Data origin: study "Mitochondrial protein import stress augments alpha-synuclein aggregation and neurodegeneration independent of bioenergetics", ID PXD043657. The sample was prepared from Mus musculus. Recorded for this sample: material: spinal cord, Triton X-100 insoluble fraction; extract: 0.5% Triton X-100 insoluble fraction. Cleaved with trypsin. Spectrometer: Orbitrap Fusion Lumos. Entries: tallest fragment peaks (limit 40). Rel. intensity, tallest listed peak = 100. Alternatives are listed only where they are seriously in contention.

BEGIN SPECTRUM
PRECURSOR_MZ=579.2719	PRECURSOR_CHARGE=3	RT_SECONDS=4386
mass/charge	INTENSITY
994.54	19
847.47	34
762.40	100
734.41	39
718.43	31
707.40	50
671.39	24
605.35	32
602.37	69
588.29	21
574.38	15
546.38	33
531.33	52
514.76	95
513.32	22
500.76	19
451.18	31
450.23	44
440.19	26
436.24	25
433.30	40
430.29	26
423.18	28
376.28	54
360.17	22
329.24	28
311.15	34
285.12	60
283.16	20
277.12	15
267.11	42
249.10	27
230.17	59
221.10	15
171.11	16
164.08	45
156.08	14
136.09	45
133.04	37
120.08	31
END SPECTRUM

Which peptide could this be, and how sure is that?
(tmt)-VTTAC(cam)HEFFEHE
Probability correct: 99%
Other contenders: none

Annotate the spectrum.
762.40 (b5), 514.76 (b7 2+), 602.37 (b4), 285.12 (y2), 230.17 (cleaved tag), 531.33 (b3), 450.23 (b6 2+), 267.11 (y2-H2O), 734.41 (a5), 133.04 (imm(C(cam))), 120.08 (imm(F)), 329.24 (b1), 430.29 (b2), 513.32 (b3-H2O), 588.29 (b8 2+), 277.12 (internal-EF), 574.38 (a4)

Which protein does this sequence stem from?
Protein S100-B (S100b, P50114), residues 81 to 92.

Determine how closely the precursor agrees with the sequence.
With a calculated m/z of 579.2698, the error comes to +3.7 ppm.

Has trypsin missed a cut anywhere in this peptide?
Count: 0.

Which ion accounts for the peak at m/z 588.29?
m/z 588.29: b8 2+, the first 8 residues (VTTACHEF), charge 2+.